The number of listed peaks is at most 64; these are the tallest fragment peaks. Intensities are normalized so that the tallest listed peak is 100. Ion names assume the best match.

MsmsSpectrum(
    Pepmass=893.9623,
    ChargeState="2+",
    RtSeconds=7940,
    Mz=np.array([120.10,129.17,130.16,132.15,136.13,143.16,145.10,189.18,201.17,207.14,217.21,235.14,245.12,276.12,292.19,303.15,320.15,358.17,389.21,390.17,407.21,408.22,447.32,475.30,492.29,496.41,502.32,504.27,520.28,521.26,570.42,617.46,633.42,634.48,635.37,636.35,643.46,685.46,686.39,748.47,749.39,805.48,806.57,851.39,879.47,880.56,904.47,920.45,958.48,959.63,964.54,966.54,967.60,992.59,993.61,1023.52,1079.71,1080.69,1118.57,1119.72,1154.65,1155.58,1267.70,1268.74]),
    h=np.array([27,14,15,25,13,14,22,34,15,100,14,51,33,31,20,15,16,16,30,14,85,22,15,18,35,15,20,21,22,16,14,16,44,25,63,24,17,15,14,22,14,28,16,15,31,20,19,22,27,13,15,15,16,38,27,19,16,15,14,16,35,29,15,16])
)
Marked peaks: 132.15 [y1], 189.18 [y2], 276.12 [y3], 633.42 [y6], 958.48 [y9], 1267.70 [y12], 748.47 [y14²⁺], 235.14 [b2], 292.19 [b3], 407.21 [b4], 520.28 [b5], 966.54 [b9], 1023.52 [b10], 1154.65 [b11], 217.21 [b2-H2O], 502.32 [b5-H2O], 207.14 [a2], 492.29 [a5], 389.21 [b4-H2O or y4], 120.10 [immonium F], 408.22 [b4 isotope], 959.63 [y9 isotope], 1155.58 [b11 isotope]
Proposed peptide: SFGDIPLVHGMPFISGI - 0.99
Mass error: -1.3 ppm; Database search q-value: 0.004; Measured neutral mass: 1785.910 Da; Peptide ends: one end was not made by the enzyme

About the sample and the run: Protease used: trypsin. Precursors were fragmented using HCD; instrument: Orbitrap Fusion. Low-resolution MS/MS; allow 0.5 m/z on fragment masses.